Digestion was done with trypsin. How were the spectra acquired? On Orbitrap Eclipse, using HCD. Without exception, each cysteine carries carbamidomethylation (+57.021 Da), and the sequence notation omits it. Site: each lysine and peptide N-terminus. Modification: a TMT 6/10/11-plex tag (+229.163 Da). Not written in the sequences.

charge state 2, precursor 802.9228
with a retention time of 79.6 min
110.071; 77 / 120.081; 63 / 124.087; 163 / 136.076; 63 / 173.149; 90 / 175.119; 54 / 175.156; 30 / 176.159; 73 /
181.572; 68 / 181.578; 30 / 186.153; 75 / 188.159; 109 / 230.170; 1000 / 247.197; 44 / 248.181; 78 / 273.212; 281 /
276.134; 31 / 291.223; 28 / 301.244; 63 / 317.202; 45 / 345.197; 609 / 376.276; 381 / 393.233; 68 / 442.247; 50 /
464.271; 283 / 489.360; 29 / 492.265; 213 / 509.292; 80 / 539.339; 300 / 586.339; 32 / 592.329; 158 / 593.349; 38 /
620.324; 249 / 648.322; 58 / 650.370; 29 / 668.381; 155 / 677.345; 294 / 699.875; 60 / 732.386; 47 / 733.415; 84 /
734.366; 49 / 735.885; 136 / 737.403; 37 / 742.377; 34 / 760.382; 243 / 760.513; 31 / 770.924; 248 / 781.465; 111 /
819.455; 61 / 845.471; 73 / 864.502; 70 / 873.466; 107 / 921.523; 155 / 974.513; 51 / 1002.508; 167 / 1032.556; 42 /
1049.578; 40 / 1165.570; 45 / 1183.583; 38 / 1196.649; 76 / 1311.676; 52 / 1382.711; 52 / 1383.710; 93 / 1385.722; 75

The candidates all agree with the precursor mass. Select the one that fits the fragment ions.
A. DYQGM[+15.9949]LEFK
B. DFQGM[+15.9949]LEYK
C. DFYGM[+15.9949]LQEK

Select B (DFQGM[+15.9949]LEYK).

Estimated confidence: 99%
Fragment annotation:
120.081  immonium F
136.076  immonium Y
230.170  tag ion
317.202  a1+
345.197  b1+
376.276  y1+
464.271  a2+
492.265  b2+
539.339  y2+
592.329  a3+
620.324  b3+
650.370  y3-H2O+
668.381  y3+
677.345  b4+
760.382  b5-CH4SO+
770.924  p-CH4SO++
781.465  y4+
864.502  y5-CH4SO+
873.466  b6-CH4SO+
921.523  y6-CH4SO+
1002.508  b7-CH4SO+
1049.578  y7-CH4SO+
1165.570  b8-CH4SO+
1196.649  y8-CH4SO+